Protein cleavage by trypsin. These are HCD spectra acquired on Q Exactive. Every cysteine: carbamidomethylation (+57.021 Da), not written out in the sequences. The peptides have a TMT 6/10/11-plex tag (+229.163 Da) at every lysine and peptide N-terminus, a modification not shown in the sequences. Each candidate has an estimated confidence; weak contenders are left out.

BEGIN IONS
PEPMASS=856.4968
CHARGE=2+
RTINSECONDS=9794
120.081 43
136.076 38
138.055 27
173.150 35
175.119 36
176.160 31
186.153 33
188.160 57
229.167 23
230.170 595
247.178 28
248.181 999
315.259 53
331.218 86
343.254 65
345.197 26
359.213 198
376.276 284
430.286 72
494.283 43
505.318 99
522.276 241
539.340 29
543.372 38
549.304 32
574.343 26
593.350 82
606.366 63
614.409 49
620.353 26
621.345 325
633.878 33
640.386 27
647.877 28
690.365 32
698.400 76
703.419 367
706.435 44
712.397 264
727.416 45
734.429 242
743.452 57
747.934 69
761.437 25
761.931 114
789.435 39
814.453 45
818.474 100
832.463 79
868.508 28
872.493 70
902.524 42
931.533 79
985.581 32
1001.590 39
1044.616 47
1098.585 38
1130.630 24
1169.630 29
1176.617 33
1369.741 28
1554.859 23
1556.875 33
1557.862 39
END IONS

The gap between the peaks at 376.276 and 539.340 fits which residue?
The step is 163.064; tyrosine (Y) has residue mass 163.063 and matches it.

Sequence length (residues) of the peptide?
Its length is 11 residues.

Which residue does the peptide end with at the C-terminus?
K (lysine).

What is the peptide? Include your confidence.
LSLAEELSTYK
P(correct): 99%

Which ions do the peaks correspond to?
- Imm-Y, 136.076
- whole tag, 230.170
- a1, 315.259
- b1, 343.254
- y1, 376.276
- b2, 430.286
- y2, 539.340
- b3, 543.372
- b4, 614.409
- y3, 640.386
- y4, 727.416
- b5, 743.452
- b6, 872.493
- b7, 985.581
- y7, 1098.585
- y8, 1169.630
- y10, 1369.741

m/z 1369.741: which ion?
The identity of the m/z 1369.741 peak is y10: the last 10 residues (SLAEELSTYK), charge 1+.

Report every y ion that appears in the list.
y1, y2, y3, y4, y7, y8 and y10.

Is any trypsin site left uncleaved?
None.